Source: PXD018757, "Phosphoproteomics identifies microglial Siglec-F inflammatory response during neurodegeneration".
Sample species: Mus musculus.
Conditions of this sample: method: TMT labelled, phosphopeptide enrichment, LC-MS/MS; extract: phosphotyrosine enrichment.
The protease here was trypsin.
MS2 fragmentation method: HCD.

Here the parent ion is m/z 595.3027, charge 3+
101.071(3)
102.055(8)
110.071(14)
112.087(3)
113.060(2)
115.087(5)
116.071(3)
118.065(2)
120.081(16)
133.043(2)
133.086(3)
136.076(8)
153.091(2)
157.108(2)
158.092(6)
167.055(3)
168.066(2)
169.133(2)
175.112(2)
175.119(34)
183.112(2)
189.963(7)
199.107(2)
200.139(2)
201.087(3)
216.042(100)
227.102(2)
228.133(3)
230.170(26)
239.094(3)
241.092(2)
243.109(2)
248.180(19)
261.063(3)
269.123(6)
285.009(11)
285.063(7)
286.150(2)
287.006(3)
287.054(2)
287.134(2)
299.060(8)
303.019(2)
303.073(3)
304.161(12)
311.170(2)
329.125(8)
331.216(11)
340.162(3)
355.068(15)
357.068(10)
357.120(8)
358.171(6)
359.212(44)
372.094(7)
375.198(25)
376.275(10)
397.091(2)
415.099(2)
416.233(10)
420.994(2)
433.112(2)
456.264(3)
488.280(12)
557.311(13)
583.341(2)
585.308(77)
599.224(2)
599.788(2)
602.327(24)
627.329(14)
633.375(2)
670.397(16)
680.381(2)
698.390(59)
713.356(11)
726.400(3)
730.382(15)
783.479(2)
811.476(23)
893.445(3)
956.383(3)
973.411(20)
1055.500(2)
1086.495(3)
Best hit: (tmt)-EPELLY(ph)QNIAER
Est. probability: 99%
Modified residues: a TMT 6/10/11-plex tag on the N-terminus and phosphorylation on Y6 | Precursor error: +6.0 ppm | Matched intensity: 72% | Bond coverage: 11 of 11 | Order taken from the database: none
Peak annotations: 101.07 imm(Q), 102.06 imm(E), 112.09 imm(R-NH3), 136.08 imm(Y), 157.11 y1-H2O, 158.09 y1-NH3, 175.12 y1, 199.11 internal PE-CO, 200.14 internal NI-CO, 201.09 internal AE, 216.04 imm(Y(ph)), 227.10 internal PE, 228.13 internal NI, 230.17 cleaved tag, 243.11 internal QN, 286.15 y2-H2O, 287.13 y2-NH3, 304.16 y2, 329.13 internal LY(ph)-CO, 331.22 a1, 357.12 internal LY(ph), 358.17 y3-NH3, 359.21 b1, 372.09 internal Y(ph)Q, 375.20 y3, 456.26 b2, 488.28 y4, 557.31 a3, 585.31 b3, 599.22 internal LY(ph)QN, 602.33 y5, 670.40 a4, 680.38 b4-H2O, 698.39 b4, 730.38 y6, 783.48 a5, 811.48 b5, 956.38 y7-NH3, 973.41 y7, 1086.50 y8